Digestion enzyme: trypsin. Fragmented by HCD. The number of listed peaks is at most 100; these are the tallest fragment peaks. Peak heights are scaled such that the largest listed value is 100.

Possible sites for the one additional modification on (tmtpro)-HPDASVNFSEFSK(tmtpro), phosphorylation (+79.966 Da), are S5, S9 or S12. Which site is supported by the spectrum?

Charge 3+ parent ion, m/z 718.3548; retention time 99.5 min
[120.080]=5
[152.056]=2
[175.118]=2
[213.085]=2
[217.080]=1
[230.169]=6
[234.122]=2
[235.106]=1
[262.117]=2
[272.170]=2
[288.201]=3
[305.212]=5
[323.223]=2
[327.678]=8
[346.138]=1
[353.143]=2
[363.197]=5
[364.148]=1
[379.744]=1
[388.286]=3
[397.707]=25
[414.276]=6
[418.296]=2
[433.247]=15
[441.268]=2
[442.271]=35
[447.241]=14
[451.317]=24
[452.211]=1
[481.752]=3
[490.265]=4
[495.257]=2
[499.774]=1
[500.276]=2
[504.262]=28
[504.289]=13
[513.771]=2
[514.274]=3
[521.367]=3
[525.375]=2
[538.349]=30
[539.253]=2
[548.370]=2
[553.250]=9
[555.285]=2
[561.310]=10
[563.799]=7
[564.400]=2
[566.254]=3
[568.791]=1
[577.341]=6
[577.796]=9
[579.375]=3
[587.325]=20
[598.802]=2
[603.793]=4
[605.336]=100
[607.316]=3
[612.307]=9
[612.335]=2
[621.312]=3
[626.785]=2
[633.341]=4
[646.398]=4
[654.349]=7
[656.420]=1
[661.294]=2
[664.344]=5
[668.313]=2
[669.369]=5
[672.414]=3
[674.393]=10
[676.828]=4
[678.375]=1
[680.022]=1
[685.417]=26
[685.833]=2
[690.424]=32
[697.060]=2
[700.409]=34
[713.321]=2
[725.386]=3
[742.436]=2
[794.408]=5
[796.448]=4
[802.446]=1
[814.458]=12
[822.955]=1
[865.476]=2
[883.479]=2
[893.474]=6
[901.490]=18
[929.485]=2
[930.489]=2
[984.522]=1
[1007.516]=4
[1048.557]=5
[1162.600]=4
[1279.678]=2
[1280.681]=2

The modification is placed on S5, which gives (tmtpro)-HPDAS(ph)VNFSEFSK(tmtpro). ion(s): b7^2+ at 553.250, y5 at 901.490 and y6 at 1048.557 | fits: S5 | does not fit: S9. Agreement with y2 at 538.349, y3 at 685.417 and y5 at 901.490 is found for S5 but not for S12.

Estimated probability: 0.99
Annotated peaks: immonium F (120.080), int PD (213.085), int SE (217.080), int NF-28 (234.122), int FS (235.106), int NF (262.117), cleaved tag (305.212), b3^2+ (327.678), int FSE-18 (346.138), b4^2+ (363.197), int FSE (364.148), b5-98^2+ (397.707), a1 (414.276), b1 (442.271), b6-98^2+ (447.241), y1 (451.317), b7-98^2+ (504.262), y2 (538.349), b7^2+ (553.250), b8-98^2+ (577.796), b9-98^2+ (621.312), b8^2+ (626.785), b3 (654.349), b9-18^2+ (661.294), y3 (685.417), b10-98^2+ (685.833), b4 (725.386), b5-98 (794.408), y4-18 (796.448), y4 (814.458), y5-18 (883.479), b6-98 (893.474), y5 (901.490), b7-98 (1007.516), y6 (1048.557), y7 (1162.600)